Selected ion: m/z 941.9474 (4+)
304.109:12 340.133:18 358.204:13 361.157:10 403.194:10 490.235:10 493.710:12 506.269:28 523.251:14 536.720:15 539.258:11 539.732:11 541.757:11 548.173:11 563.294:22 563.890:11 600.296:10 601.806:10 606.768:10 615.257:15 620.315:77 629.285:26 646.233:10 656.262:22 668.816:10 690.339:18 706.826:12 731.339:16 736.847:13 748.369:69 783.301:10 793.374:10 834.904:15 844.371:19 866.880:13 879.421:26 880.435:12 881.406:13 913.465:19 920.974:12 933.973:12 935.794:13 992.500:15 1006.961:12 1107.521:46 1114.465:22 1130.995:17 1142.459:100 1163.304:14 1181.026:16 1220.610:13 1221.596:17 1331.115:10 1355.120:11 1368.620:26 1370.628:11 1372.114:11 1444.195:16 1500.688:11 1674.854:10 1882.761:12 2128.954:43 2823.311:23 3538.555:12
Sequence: M[Oxidation]TSHHFEGAQILSQLQC[Carbamidomethyl]SGMVSVLDLMQGGFPSR (prob. 85%)
Precursor mass error: +0.7 ppm
Matched intensity: 45%
Bond coverage: 11 of 33
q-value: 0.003
Source protein: Unconventional myosin-VI (Myo6, Q64331)
Stretches of unproven order: M1-Q10, S13-G19, M20-V23, F31-R34
Matched peaks: y4 at 506.27, y5 at 563.29, y11-H2O^2 at 601.81, y6 at 620.32, y7-NH3 at 731.34, y7 at 748.37, y8 at 879.42, y9 at 992.50, y10 at 1107.52, a10 at 1114.47, b10 at 1142.46, y11 at 1220.61, b12 at 1368.62, b27-NH3^2 at 1500.69, b19 at 2128.95

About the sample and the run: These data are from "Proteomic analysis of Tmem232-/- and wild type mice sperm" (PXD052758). The sample is from Mus musculus. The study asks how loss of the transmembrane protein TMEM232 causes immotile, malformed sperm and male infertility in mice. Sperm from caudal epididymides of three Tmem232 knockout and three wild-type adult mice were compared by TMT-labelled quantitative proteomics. Sample details: material: sperm from caudal epididymis; time: 8 weeks old; multiplexed genotypes: Tmem232 knockout and wild type. Proteins were proteolysed with trypsin. Analysis was carried out on timsTOF Pro. Peaks come from MaxQuant's processed lists, in which most multiply charged fragments are given as 1+.